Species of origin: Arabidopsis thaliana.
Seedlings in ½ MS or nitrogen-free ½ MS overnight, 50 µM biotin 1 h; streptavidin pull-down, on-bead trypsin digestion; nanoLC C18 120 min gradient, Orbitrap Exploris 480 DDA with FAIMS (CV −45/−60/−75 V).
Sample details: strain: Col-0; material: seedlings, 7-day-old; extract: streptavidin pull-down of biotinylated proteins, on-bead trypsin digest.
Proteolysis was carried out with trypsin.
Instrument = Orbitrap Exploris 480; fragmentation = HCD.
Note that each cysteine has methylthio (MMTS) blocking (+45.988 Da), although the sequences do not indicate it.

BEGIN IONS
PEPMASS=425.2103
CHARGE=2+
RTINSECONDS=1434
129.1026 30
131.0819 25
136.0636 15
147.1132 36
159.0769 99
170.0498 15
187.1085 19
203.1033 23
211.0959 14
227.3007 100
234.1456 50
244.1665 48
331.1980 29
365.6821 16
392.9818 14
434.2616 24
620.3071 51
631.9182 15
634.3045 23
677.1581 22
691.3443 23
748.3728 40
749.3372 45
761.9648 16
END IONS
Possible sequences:
#1 TGASAMSPK (near certain, 99%)
Modifications: none; Chemical formula: C34H60N10O13S; Monoisotopic mass: 848.4062 Da; Mass error: -0.2 ppm; Matched intensity: 50%; Backbone bonds with an ion: 6 of 8; Neutral mass: 848.406 Da; Order not shown by the fragments: S4-M6
Ion assignments: y1-H2O (129.1026) | a2 (131.0819) | y1 (147.1132) | b2 (159.0769) | y2 (244.1665) | y3 (331.1980) | y8-H2O++ (365.6821) | y6 (620.3071) | y7 (691.3443) | y8 (748.3728)